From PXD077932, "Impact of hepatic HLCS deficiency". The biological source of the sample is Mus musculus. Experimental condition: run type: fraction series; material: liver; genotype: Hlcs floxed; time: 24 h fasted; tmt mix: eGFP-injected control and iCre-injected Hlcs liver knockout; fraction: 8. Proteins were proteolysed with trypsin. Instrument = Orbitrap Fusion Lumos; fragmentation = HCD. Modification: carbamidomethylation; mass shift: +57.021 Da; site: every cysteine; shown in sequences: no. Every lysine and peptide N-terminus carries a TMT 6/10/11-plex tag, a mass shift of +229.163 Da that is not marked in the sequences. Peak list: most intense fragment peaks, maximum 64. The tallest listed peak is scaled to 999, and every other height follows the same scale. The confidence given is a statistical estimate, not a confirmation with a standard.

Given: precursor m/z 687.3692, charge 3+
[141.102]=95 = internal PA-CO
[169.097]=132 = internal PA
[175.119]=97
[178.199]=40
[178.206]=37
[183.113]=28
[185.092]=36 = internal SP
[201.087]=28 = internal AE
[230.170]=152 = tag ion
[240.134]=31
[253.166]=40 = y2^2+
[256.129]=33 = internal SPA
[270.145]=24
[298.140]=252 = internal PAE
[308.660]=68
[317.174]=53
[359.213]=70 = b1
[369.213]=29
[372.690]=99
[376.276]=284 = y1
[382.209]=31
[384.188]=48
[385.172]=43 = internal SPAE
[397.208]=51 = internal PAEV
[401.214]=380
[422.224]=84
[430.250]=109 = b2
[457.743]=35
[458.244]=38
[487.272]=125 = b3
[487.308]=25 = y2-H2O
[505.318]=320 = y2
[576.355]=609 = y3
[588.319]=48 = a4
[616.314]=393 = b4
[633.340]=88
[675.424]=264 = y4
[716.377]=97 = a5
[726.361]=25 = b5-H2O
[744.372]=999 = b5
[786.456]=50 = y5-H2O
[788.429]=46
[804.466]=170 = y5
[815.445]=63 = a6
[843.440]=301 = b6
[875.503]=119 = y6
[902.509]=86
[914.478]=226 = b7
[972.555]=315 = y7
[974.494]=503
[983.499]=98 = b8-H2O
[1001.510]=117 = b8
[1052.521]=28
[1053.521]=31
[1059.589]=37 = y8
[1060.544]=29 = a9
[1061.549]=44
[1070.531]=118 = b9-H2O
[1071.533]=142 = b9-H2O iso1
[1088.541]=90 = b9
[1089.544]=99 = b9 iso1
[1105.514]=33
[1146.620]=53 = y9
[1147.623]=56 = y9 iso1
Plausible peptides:
- EAGEQVASSPAEVAEK - very strong
Modified residues: only the fixed ones
Formula: C82[13C]8H148N20[15N]2O32
Precursor error: +0.9 ppm
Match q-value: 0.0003
From protein: 3-hydroxyisobutyrate dehydrogenase, mitochondrial (Hibadh, Q99L13)
Species: Mus musculus
Precursor neutral mass: 2059.086 Da
Residues the ladder does not order: none